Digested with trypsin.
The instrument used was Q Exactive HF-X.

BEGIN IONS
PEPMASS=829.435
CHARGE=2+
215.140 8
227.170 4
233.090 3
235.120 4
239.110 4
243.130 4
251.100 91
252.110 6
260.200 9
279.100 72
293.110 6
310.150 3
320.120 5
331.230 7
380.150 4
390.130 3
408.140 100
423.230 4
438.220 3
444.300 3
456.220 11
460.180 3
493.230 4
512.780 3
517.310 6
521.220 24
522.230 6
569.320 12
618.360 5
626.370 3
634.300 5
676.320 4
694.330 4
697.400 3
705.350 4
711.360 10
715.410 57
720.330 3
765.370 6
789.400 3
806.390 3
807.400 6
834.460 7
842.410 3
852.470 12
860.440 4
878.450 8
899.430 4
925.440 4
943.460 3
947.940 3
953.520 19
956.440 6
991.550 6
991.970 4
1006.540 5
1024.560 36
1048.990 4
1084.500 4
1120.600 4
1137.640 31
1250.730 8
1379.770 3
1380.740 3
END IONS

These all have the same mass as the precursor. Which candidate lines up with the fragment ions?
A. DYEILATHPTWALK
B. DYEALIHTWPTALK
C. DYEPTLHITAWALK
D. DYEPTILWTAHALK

Answer: A, DYEILATHPTWALK. Matched b and y ions per candidate: 20 for A, 11 for B, 7 for C and 6 for D.

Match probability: 99%
Identified fragments: b3 at 408.140, a2 at 251.100, b2 at 279.100, y6 at 715.410, y9 at 1024.560, y10 at 1137.640, b4 at 521.220, y8 at 953.520, y7 at 852.470, y10^2 at 569.320, internal-PTWA at 456.220, y2 at 260.200, y11 at 1250.730, y7-H2O at 834.460, y3 at 331.230, y4 at 517.310, y9-H2O at 1006.540, b5 at 634.300, y5 at 618.360, internal-HP at 235.120, a4 at 493.230, b8-H2O at 925.440, b6 at 705.350, a3 at 380.150, y10-NH3 at 1120.600, b8 at 943.460, y6-H2O at 697.400, b3-H2O at 390.130, internal-ATH at 310.150, y12 at 1379.770, b7 at 806.390, y9^2 at 512.780